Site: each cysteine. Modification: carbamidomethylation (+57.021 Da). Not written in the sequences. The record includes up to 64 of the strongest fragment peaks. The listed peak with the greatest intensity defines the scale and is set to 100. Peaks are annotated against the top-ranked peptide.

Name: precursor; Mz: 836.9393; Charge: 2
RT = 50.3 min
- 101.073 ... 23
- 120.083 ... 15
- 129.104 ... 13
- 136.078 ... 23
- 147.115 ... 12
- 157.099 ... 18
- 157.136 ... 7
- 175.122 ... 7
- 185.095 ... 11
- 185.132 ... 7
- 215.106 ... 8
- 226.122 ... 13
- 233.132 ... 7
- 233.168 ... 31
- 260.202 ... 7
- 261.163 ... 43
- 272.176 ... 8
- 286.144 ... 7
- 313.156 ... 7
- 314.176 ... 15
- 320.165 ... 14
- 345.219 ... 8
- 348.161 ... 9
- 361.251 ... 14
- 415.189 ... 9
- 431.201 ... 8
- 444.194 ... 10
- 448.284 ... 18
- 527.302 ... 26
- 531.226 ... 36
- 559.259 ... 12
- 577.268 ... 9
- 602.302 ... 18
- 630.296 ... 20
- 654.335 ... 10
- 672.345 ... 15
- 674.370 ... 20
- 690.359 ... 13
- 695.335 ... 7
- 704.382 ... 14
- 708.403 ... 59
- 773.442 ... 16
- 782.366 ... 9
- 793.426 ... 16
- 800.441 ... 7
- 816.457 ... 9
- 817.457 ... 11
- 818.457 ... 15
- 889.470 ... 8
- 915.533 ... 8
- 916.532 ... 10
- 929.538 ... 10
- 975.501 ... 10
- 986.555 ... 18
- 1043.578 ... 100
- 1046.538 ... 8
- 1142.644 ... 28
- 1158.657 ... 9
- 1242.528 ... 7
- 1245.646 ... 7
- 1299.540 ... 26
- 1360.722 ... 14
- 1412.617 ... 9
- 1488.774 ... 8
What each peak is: 1043.578 -> y11+; 531.226 -> b4+; 1142.644 -> y12+; 527.302 -> y5+; 101.073 -> imm Q; 674.370 -> y6+; 630.296 -> b5+; 157.099 -> a2+; 986.555 -> y10+; 602.302 -> a5+; 793.426 -> y15++; 773.442 -> y7+; 672.345 -> y13-NH3++; 120.083 -> imm F; 1360.722 -> y13+; 185.095 -> b2+; 444.194 -> internal PQW[Dioxidation]; 929.538 -> y9+; 272.176 -> y2+; 1488.774 -> y14+; 175.122 -> y1+; 313.156 -> b3+
Proposed sequence: SPQW[Dioxidation]VGGGVVFGPTPR (fairly confident, 90%)
Modifications: dioxidation on W4
Formula: C76H113N21O22
Monoisotopic mass: 1671.8369 Da
Error: +16.2 ppm
Matched intensity: 45%
From protein: Large ribosomal subunit protein uL4 (rplD, A0A1D2KCZ3)
Protein positions: 80-95
Observed mass: 1671.864 Da
Residues the ladder does not order: G8-V9, G12-T14

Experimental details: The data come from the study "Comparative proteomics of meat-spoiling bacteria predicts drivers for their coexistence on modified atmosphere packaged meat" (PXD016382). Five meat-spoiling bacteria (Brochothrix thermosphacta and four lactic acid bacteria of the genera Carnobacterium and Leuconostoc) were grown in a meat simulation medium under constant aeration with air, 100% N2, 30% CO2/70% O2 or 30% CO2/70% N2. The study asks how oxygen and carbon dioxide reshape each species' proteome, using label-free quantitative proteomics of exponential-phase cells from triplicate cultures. Recorded for this sample: material: bacterial cells; medium: meat simulation medium; time: exponential growth phase. Enzymatic digestion was performed using trypsin. Instrument and fragmentation method: Q Exactive HF-X, HCD.